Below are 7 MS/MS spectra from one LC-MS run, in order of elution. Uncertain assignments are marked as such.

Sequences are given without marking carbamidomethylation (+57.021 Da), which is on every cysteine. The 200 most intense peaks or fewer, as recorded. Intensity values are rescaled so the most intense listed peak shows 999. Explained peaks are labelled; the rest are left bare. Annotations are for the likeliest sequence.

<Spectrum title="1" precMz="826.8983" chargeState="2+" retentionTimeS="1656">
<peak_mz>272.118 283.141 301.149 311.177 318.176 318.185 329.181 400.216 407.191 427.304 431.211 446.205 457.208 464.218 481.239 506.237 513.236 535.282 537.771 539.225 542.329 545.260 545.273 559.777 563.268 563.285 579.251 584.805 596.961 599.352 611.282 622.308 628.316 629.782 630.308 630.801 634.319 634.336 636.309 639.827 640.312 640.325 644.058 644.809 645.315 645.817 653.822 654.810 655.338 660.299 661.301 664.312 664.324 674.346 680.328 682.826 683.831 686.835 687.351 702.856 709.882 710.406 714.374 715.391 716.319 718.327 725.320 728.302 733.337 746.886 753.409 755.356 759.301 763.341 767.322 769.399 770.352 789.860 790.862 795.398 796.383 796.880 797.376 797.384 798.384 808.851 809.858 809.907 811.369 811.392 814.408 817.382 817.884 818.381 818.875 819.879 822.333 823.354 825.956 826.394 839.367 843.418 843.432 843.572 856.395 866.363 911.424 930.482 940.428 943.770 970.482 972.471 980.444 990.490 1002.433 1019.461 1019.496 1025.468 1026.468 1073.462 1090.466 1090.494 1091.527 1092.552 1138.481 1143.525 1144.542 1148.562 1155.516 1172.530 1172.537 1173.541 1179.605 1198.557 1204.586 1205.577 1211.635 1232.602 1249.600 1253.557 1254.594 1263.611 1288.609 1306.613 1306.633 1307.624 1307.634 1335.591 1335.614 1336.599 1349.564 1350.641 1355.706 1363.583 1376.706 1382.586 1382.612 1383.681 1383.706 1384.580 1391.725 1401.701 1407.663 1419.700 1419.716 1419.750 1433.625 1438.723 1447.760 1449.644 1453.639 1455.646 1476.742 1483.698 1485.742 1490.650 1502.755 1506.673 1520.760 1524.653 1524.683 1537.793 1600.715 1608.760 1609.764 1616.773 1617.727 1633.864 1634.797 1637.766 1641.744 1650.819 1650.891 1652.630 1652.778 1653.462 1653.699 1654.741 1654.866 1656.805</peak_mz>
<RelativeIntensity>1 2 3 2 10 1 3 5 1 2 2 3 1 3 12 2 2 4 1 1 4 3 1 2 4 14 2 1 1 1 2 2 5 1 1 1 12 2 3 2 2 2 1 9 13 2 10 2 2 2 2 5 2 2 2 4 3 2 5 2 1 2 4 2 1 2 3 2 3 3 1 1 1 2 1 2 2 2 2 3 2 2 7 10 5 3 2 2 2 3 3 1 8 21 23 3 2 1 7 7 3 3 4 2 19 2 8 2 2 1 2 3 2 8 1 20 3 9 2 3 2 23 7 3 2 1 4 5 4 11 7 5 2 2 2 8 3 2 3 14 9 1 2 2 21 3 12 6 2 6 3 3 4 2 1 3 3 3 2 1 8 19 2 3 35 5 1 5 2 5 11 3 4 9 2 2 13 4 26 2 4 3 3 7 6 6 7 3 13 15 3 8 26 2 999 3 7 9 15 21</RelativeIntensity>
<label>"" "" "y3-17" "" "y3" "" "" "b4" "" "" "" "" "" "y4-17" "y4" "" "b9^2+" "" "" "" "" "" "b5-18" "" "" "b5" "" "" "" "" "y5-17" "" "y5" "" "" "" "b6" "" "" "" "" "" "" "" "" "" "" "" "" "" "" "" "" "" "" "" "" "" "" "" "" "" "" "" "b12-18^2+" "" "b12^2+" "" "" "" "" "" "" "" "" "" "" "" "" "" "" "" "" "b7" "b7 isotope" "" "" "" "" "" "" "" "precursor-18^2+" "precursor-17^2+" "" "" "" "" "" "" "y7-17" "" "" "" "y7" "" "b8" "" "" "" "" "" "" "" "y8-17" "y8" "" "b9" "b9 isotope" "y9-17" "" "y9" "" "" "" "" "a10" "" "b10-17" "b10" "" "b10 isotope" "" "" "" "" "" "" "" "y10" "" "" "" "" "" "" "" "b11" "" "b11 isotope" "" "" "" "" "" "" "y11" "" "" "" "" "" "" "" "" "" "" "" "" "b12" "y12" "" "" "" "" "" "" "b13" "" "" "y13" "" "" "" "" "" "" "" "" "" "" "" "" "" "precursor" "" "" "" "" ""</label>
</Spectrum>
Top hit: KAAEYAYNNFYNGK [strong, 90%]

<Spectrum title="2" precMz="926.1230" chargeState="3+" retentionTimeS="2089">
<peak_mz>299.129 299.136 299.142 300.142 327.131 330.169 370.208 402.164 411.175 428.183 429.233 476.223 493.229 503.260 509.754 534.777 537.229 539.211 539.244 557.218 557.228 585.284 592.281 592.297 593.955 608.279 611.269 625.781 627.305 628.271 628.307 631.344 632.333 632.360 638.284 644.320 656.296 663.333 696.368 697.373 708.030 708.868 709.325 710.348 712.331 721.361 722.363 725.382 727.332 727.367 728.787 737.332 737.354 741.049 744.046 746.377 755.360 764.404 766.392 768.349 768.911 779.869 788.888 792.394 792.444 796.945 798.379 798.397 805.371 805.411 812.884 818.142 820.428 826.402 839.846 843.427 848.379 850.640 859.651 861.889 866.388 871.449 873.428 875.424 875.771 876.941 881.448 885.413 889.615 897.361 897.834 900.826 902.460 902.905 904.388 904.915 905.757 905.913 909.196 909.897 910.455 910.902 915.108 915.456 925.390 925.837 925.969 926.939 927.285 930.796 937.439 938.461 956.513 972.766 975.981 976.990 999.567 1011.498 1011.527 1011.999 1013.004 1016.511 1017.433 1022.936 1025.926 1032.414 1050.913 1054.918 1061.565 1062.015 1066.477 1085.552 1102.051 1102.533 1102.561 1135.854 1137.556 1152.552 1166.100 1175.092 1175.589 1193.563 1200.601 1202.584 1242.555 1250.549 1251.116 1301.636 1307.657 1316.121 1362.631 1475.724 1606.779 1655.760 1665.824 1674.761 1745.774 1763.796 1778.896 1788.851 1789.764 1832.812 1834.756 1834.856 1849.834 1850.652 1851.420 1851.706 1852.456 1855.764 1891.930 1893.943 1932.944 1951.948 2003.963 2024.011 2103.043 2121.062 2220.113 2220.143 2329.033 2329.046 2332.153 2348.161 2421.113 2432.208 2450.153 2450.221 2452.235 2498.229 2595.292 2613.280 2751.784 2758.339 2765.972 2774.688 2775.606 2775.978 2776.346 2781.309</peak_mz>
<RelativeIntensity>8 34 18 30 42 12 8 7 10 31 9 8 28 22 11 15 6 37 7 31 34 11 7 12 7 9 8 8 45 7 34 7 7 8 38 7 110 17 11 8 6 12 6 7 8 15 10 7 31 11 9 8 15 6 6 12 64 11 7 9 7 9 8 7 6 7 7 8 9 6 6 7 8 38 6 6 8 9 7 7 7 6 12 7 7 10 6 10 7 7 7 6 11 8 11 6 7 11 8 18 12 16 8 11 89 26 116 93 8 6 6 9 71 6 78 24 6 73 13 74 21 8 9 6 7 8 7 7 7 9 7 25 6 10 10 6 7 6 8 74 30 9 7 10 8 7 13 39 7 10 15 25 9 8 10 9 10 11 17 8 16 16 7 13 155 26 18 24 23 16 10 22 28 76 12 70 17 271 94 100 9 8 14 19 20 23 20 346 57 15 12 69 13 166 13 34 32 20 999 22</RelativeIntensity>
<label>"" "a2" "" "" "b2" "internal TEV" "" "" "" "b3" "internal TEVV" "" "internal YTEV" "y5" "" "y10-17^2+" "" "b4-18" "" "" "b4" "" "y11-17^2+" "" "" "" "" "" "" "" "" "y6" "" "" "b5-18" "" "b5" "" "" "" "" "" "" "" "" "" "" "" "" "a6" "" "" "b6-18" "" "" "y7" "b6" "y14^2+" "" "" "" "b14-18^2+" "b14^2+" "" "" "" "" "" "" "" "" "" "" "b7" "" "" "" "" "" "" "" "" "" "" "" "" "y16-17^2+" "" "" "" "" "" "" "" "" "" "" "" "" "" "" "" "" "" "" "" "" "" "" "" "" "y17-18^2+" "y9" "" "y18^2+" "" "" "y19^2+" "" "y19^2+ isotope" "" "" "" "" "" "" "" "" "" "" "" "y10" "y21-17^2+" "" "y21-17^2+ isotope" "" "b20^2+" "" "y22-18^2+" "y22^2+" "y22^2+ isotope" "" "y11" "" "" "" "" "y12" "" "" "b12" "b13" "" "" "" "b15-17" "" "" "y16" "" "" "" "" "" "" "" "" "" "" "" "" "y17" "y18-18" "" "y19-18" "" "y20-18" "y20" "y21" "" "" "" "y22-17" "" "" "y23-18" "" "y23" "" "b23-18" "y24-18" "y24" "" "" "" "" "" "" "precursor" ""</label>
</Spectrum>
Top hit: YYTEVVAGDNHLITDEPIDKGGQNK [very strong, 99%]

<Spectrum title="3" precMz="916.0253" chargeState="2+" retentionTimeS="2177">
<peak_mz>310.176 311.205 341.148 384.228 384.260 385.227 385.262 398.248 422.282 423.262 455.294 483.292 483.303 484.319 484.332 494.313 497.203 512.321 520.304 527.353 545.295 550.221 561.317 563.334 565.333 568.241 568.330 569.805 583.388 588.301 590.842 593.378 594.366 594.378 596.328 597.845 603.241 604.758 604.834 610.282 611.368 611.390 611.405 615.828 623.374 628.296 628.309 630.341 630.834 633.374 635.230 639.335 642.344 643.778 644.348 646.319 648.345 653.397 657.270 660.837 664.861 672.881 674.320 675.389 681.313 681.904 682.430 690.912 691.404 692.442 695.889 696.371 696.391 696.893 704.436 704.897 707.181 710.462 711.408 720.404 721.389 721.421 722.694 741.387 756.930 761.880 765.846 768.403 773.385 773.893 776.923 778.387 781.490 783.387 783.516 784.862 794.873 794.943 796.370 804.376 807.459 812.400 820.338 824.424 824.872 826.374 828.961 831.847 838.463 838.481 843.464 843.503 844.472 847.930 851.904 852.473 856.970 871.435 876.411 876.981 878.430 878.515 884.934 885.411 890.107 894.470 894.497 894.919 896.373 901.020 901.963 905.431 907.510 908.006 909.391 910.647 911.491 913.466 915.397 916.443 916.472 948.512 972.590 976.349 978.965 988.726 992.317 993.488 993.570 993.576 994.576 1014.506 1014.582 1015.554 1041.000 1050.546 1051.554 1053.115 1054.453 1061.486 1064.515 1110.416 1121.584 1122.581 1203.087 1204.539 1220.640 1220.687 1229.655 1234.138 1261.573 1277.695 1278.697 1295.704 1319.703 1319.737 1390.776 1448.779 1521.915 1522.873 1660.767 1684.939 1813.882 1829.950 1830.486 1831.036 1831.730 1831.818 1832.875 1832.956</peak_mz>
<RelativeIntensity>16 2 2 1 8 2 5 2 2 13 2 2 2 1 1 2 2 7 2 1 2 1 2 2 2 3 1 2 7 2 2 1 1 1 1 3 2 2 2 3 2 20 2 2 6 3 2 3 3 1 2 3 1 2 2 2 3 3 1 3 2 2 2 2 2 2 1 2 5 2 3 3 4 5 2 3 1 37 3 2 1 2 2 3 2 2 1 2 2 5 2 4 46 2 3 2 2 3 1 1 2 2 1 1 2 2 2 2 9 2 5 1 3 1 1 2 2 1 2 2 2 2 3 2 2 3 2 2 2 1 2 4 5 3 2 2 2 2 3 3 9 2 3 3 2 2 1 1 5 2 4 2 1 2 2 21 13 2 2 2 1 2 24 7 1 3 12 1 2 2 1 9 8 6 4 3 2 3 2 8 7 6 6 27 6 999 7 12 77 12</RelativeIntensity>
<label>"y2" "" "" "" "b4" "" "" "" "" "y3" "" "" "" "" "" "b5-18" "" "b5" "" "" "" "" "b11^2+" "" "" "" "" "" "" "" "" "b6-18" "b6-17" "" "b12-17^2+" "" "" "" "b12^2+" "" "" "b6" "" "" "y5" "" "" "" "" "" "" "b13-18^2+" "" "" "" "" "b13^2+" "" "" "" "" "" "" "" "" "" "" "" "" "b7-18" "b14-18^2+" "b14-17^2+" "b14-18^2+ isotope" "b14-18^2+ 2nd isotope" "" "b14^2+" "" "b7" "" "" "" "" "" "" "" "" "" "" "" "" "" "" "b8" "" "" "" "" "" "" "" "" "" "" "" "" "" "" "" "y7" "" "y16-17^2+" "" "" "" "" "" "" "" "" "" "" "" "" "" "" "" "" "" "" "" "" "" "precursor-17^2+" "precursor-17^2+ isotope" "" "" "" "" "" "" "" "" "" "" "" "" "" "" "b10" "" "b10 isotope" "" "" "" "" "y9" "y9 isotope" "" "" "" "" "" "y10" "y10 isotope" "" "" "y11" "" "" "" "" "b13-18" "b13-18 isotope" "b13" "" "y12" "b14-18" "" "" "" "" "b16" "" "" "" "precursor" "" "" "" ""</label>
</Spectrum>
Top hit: KVGVQVVAPDQSSLIYK [strong, 90%]

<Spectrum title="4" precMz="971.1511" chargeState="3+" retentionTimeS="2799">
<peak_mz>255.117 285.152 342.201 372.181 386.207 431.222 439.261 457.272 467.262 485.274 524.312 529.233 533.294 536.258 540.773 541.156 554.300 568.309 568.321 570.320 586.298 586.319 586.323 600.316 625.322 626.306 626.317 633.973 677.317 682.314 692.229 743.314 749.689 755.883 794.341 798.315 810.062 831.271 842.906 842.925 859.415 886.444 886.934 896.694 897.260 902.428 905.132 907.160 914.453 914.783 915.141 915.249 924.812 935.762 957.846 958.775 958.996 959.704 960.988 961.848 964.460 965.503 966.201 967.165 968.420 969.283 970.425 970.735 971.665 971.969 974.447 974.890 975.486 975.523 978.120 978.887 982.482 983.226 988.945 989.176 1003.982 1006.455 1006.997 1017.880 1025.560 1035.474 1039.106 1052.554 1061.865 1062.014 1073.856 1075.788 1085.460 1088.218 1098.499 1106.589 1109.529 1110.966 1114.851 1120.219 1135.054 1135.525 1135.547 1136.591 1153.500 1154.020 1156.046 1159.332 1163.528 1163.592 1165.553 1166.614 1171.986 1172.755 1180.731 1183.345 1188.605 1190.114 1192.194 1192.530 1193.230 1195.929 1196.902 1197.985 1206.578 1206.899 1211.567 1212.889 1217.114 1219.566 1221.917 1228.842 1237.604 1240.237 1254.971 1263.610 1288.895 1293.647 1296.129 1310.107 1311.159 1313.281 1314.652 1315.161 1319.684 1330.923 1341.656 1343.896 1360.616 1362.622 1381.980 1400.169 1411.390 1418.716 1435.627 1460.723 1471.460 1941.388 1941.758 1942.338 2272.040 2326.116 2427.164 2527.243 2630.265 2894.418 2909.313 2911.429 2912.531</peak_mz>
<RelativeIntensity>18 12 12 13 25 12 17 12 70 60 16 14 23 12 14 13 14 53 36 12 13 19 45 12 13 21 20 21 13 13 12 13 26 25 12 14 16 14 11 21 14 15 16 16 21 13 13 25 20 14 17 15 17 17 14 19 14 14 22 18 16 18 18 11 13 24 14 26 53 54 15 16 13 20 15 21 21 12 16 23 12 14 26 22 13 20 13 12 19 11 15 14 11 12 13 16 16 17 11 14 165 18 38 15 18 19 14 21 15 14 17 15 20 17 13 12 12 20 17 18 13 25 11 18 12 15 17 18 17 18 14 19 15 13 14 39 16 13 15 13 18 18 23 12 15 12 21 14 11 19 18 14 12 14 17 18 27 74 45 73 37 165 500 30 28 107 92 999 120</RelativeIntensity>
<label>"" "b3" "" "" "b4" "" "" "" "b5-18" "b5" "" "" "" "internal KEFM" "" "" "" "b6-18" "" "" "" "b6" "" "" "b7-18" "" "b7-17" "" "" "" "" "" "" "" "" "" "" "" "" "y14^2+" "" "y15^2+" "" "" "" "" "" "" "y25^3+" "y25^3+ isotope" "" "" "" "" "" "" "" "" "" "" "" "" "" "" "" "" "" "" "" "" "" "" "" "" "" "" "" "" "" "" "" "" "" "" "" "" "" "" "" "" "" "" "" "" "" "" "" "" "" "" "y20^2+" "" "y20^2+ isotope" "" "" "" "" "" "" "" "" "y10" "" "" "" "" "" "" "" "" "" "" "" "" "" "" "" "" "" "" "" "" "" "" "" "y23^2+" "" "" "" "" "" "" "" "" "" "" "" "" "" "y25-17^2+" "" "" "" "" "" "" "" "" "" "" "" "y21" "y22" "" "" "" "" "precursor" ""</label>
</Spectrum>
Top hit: IGNTVTGPPTAMSPEEYKEFMLAAQTK [strong, 90%]

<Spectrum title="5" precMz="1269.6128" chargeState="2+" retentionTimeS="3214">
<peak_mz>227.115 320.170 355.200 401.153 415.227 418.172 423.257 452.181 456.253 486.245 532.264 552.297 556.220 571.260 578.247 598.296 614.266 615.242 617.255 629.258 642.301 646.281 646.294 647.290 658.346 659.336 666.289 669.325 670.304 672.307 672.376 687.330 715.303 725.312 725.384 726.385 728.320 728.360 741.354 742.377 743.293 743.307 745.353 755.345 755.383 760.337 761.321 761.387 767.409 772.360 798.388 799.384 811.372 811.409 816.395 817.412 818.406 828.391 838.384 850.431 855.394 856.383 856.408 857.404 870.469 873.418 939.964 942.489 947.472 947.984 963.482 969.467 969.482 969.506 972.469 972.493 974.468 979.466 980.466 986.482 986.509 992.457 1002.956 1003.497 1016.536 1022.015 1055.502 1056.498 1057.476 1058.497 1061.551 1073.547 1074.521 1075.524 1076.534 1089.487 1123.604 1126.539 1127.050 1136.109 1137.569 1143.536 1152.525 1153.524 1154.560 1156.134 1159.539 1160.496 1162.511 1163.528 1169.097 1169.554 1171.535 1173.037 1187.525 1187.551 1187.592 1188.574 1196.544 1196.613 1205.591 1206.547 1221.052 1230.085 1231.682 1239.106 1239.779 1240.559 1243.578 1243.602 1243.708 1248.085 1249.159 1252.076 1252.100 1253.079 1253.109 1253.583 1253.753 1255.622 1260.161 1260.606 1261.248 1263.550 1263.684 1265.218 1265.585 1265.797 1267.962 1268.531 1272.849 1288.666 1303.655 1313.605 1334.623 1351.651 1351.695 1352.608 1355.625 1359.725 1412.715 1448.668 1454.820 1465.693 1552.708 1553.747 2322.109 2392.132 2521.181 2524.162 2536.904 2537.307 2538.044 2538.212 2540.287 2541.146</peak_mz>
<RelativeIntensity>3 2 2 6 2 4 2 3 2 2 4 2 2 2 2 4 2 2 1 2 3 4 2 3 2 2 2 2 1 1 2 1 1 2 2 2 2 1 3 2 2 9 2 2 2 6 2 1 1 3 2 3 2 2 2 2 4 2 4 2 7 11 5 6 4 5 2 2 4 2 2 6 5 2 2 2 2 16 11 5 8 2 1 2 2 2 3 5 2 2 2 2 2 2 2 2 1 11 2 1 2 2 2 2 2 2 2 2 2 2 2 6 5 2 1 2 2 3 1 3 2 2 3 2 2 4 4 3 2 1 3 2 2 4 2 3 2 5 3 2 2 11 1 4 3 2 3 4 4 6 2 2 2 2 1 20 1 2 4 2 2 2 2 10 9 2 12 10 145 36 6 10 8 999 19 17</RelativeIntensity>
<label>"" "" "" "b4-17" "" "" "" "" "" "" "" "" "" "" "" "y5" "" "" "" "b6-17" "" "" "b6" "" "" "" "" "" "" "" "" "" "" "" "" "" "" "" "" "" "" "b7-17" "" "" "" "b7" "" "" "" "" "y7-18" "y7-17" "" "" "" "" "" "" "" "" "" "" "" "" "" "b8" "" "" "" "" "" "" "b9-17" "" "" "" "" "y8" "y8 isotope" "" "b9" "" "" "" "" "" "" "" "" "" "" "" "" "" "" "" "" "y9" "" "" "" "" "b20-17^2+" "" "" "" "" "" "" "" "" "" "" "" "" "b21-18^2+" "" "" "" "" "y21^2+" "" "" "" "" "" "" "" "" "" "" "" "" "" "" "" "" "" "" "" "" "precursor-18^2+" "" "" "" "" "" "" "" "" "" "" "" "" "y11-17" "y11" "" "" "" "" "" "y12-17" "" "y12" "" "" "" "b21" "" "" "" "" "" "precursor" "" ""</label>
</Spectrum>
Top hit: QSAMLDNLLSNPQFYFANEHAK [weak, 60%]

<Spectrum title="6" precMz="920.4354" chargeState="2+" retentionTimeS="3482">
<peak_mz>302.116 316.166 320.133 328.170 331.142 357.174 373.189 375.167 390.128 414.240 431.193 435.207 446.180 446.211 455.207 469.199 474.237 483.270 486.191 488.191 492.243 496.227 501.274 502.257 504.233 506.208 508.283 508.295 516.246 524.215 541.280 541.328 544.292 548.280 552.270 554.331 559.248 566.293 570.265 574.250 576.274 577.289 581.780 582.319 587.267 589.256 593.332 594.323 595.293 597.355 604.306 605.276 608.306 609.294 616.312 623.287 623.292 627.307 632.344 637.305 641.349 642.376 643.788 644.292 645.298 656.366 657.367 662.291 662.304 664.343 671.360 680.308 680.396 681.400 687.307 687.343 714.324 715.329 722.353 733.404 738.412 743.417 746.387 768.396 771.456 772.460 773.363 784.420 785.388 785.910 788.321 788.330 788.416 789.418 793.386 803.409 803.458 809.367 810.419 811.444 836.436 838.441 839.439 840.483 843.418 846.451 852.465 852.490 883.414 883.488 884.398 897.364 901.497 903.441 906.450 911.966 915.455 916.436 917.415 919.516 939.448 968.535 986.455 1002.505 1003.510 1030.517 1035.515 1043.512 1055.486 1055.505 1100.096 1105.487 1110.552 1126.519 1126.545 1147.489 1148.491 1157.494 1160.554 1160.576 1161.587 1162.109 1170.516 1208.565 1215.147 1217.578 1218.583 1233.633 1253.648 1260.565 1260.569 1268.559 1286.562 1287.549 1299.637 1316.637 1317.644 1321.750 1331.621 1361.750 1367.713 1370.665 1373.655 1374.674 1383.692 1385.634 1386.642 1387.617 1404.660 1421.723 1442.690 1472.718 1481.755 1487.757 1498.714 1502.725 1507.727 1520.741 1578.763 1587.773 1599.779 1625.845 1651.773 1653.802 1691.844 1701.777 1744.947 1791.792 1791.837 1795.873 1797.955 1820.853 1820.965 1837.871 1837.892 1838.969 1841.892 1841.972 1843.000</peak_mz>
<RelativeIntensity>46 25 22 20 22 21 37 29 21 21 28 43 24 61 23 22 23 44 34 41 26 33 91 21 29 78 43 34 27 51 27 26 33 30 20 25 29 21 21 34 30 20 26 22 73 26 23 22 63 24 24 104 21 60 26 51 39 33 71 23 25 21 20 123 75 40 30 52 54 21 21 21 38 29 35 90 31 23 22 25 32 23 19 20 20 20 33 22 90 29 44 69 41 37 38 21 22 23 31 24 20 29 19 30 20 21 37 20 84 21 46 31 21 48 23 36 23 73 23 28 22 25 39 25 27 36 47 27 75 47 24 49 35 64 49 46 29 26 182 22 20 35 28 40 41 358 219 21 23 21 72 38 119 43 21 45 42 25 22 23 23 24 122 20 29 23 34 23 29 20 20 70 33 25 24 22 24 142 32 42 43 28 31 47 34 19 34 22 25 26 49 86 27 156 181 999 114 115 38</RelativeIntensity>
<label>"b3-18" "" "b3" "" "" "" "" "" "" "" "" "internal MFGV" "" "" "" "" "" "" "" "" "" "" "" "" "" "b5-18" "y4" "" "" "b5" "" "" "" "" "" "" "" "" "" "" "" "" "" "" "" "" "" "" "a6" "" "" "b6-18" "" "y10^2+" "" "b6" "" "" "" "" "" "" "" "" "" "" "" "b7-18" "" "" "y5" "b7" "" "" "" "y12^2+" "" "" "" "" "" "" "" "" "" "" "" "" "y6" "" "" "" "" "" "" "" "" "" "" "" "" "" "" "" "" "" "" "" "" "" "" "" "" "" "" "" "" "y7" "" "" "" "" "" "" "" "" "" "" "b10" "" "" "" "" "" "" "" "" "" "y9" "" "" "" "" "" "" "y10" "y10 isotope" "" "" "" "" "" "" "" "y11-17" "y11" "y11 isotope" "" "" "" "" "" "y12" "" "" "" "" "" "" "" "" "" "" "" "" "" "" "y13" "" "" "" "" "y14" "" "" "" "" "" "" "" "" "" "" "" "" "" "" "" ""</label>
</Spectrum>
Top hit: STMFGVGPFMNYYIGR [very strong, 99%]

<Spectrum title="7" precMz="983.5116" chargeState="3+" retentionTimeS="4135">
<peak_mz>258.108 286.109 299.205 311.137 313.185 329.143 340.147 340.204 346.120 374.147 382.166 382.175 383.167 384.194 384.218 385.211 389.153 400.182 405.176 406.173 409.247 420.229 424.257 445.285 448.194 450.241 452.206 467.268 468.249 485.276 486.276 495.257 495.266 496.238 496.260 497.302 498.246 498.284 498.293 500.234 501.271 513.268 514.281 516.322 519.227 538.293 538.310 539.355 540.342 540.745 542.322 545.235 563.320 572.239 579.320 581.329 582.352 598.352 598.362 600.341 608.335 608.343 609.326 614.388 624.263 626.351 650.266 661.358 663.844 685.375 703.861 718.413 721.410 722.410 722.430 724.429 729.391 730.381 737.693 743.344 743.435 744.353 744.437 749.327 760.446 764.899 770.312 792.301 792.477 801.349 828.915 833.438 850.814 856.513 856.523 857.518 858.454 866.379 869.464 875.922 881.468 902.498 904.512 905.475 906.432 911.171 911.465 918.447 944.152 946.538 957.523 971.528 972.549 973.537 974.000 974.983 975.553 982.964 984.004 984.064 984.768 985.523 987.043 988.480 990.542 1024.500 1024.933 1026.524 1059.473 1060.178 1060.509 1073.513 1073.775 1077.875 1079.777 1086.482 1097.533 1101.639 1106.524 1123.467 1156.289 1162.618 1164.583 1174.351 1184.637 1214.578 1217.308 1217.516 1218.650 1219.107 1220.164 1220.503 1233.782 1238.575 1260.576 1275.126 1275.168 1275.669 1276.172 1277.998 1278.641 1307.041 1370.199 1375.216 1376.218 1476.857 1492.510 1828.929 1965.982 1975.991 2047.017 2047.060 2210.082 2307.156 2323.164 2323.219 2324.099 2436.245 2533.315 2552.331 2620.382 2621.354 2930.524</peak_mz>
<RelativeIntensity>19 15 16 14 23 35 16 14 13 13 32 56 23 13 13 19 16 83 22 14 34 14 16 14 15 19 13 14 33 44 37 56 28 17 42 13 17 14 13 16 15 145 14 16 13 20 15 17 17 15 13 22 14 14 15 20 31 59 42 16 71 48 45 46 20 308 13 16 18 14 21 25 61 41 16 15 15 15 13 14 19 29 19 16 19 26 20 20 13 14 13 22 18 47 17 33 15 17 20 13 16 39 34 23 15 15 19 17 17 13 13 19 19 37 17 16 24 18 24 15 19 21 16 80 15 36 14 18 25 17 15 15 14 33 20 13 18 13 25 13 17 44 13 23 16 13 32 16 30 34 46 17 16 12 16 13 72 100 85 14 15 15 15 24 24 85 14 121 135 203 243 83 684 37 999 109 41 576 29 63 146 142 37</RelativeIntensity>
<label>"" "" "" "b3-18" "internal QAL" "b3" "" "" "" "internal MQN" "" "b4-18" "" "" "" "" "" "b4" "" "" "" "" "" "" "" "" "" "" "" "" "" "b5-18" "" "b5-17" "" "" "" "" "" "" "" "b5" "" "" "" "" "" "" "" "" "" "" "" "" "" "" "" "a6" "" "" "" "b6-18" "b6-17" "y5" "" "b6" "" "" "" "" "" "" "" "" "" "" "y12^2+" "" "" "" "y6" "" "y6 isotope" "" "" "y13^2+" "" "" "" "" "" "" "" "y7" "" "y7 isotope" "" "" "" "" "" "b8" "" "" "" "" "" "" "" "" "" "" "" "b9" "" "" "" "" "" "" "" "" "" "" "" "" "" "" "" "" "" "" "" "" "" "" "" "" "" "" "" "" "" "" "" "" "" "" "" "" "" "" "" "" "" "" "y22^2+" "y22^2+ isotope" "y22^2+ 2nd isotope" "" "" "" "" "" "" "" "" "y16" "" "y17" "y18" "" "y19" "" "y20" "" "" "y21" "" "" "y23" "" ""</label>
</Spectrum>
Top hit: EAQALLLYAFANDAMQNIDIEPLKEK [very strong, 99%]

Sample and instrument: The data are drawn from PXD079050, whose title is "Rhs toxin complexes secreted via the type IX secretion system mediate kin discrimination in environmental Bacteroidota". Taxonomy: Chryseobacterium nematophagum. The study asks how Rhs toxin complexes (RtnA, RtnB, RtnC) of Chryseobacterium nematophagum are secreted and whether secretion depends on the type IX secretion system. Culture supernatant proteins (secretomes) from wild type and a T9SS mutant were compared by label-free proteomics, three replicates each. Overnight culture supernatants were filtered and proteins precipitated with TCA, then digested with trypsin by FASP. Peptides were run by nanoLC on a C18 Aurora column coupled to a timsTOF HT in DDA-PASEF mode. Sample details: material: culture supernatant (secreted proteins); time: overnight culture; extract: TCA precipitation. The enzyme used for digestion was trypsin. The data come from timsTOF HT.